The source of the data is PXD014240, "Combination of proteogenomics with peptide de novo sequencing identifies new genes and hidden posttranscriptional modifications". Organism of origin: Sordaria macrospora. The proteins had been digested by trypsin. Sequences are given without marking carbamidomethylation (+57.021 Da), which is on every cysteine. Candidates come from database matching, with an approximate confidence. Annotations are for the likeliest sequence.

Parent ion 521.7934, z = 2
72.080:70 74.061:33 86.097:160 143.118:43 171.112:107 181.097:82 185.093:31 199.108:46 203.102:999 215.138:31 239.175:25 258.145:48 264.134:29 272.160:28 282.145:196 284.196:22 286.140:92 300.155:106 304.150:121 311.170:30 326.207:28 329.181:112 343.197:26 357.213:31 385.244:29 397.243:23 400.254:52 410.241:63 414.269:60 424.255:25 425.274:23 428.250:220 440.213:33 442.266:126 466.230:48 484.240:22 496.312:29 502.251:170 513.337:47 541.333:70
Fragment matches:
y2 203.102
y3 304.150
y5 502.251
b2 171.112
b3 284.196
b4 385.244
b5 442.266
b6 541.333
y2-H2O 185.093
y3-H2O 286.140
y5-H2O 484.240
b5-H2O 424.255
a2 143.118
a5 414.269
a6 513.337
PT-H2O internal 181.097
PT internal 199.108
IT internal 215.138
TGV internal 258.145
ITG internal 272.160
PTT-H2O internal 282.145
PTT internal 300.155
AITG internal 343.197
imm V 72.080
imm T 74.061
imm L/I 86.097
Best hit: VAITGVPTTPS
P(correct): 99%
Modified residues: none
Theoretical neutral mass: 1041.5706 Da
Precursor mass error: +1.6 ppm
Intensity explained: 79%
Protein match: tyrosinase (SMACR_01459, A0A8S8ZTB1)
Residues: 80-90
Cleavage: one end was not made by the enzyme
Order not shown by the fragments: V1-A2, P7-T8, P10-S11